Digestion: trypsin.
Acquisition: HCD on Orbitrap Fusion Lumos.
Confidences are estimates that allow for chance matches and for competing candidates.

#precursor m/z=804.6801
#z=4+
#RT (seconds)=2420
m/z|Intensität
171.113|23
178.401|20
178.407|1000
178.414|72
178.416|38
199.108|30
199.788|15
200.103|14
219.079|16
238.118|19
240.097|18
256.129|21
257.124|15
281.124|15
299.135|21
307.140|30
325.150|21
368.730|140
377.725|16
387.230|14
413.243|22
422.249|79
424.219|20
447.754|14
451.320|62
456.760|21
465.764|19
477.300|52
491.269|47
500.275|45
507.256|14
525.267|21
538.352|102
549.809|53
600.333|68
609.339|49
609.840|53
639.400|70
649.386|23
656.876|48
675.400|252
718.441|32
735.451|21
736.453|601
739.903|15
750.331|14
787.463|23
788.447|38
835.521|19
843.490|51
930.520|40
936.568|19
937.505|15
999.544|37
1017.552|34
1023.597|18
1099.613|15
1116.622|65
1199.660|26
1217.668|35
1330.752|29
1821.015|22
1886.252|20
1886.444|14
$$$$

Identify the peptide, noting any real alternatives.
- [TMTpro]-TAPTPASSVTIM[Oxidation]ATDTAQQSTVPTSK[TMTpro] (99%)

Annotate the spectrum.
y1 +K[TMTpro] 451.320; y2 +S 538.352; y3 +T 639.400; y4 +P 736.453; y4^2 368.730; y5 +V 835.521; y6 +T 936.568; y7 +S 1023.597; b2 +[TMTpro]-TA 477.300; b4 +PT 675.400; b6 +PA 843.490; b7 +S 930.520; b8 +S 1017.552; b9 +V 1116.622; b10 +T 1217.668; b11 +I 1330.752; y4-18 718.441; b8-18 999.544; b10-18 1199.660; int. PT-28 171.113; int. PT 199.108; int. AQ 200.103; int. M[Oxidation]A 219.079; int. PAS-18 238.118; int. PAS 256.129; int. QQ 257.124